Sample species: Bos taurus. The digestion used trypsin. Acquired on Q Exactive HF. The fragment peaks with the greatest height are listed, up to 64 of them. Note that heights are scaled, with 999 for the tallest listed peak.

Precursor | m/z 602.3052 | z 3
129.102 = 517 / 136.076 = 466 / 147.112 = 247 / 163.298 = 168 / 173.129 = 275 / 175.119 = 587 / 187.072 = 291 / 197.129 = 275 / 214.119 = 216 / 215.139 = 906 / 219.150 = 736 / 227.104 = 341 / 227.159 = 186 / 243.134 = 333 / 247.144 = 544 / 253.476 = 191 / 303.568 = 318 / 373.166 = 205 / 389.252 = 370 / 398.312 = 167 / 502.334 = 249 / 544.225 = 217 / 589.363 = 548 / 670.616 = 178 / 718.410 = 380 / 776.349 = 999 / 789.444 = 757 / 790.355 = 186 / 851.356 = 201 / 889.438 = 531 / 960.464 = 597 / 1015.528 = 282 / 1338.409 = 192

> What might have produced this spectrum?
VFIGEEDPEAESLTLR
Estimated confidence: very high, 99%

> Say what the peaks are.
m/z 175.119: y1
m/z 219.150: a2
m/z 247.144: b2
m/z 389.252: y3
m/z 502.334: y4
m/z 589.363: y5
m/z 718.410: y6
m/z 789.444: y7
m/z 790.355: b7
m/z 1015.528: y9

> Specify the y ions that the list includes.
y1, y3, y4, y5, y6, y7 and y9.

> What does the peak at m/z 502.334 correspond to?
The peak at m/z 502.334 is y4: the last 4 residues (LTLR), charge 1+.